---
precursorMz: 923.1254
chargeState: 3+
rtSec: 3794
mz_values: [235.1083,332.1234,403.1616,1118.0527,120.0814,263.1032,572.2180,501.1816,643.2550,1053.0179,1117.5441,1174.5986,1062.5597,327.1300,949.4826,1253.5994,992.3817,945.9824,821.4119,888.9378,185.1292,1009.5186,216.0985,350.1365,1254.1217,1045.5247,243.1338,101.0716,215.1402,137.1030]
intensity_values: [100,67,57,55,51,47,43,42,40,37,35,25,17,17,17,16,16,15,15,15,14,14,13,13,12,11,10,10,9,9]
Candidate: DFSALESQLQDTQELLQEENR[Label:13C(6)15N(4)]QK[Label:13C(6)15N(2)], 90%
Mods: a heavy SILAC label on R21 and a heavy SILAC label on K23
Chemical formula: C103[13C]12H185N27[15N]6O45
Calculated mass: 2766.3427 Da
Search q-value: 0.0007
Neutral mass: 2766.354 Da
Order taken from the database: D1-F2, A4-L5, Q8-L9, Q10-L15, E18-K23
What each peak is: y6 (821.4119); y7 (949.4826); y8 (1062.5597); y14(2+) (888.9378); y16(2+) (1009.5186); y17(2+) (1053.0179); y18(2+) (1117.5441); b2 (263.1032); b3 (350.1365); y8-NH3 (1045.5247); b3-H2O (332.1234); b4-H2O (403.1616); a2 (235.1083); int. AL (185.1292); int. SQ (216.0985); int. LE (243.1338); immonium Q (101.0716); immonium F (120.0814); y18(2+) isotope (1118.0527)

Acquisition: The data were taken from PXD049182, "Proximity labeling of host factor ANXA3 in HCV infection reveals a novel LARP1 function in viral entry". Cleaved with trypsin. MS instrument: Q Exactive | fragmentation: HCD.